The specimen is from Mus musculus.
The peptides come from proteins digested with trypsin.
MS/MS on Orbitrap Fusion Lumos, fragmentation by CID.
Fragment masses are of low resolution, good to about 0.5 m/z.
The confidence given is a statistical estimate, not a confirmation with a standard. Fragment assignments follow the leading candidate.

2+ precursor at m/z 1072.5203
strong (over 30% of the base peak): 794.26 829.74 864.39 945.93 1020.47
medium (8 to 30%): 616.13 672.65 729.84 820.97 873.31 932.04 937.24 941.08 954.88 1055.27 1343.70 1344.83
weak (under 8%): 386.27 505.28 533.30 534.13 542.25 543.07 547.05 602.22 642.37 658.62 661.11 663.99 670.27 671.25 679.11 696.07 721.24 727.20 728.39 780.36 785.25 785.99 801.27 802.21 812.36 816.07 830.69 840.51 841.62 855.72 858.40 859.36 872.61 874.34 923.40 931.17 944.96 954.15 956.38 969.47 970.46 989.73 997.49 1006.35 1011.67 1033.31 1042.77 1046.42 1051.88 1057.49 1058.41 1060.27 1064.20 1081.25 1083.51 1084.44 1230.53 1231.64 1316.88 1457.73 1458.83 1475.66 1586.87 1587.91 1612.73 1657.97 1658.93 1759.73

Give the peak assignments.
y(7) at 801.27 | b(3) at 533.30 | b(4) at 670.27 | b(5) at 727.20 | b(6) at 840.51 | b(7) at 969.47 | b(8) at 1083.51 | b(8)(2+) at 542.25 | b(9) at 1230.53 | b(9)(2+) at 616.13 | b(10) at 1343.70 | b(10)(2+) at 672.65 | b(11) at 1457.73 | b(11)(2+) at 729.84 | b(12)(2+) at 794.26 | b(13)(2+) at 829.74 | b(14)(2+) at 873.31 | b(15)(2+) at 954.88 | b(16)(2+) at 1020.47 | b(3) 13C at 534.13 | b(5) 13C at 728.39 | y(7) 13C at 802.21 | b(6) 13C at 841.62

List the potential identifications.
[+229.1629]-GVFHGIENFINEASYMS (prob. 0.99)

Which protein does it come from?
Glutamate dehydrogenase 1, mitochondrial (Glud1, P26443), residues 275 to 291.

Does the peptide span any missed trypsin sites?
There are none.

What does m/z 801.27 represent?
The peak at m/z 801.27 belongs to y(7), i.e. the last 7 residues (NEASYMS), charge 1+.

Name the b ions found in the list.
b3, b4, b5, b6, b7, b8, b9, b10, b11, b12, b13, b14, b15 and b16.